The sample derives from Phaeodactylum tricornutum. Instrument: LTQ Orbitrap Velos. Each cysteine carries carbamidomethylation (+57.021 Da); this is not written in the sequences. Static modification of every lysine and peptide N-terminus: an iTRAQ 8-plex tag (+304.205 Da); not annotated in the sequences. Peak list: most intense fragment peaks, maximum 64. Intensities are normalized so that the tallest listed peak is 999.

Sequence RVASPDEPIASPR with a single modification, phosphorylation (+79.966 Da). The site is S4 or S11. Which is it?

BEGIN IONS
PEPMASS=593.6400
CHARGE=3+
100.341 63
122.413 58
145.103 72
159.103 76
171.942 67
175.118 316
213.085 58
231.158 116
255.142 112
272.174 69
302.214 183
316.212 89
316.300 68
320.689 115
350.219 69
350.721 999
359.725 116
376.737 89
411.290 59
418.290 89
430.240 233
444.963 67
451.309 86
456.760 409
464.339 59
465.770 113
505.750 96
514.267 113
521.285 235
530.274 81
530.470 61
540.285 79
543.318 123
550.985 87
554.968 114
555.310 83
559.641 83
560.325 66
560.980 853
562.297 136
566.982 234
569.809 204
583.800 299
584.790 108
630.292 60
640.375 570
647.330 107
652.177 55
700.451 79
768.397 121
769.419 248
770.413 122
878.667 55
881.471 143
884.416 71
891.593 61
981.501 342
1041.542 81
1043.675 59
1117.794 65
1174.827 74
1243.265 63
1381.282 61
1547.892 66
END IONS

Site assignment: S4 (RVAS[Phospho]PDEPIASPR). y6 at 640.375, y7 at 769.419 and y9 at 981.501 will fit S4 but will not fit S11.

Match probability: 0.99
Ion assignments: 350.721 [b4-H3PO4(2+)], 560.980 [p-H3PO4(3+)], 640.375 [y6], 456.760 [b6-H3PO4(2+)], 981.501 [y9], 175.118 [y1], 769.419 [y7], 521.285 [b7-H3PO4(2+)], 430.240 [y4], 569.809 [b8-H3PO4(2+)], 543.318 [y5], 770.413 [y7 isotope], 231.158 [b1(2+)], 320.689 [y6(2+)], 255.142 [y2-NH3], 505.750 [b6(2+)], 316.212 [b3(2+)], 1041.542 [b7-H3PO4], 700.451 [b4-H3PO4], 272.174 [y2], 213.085 [int(PD)]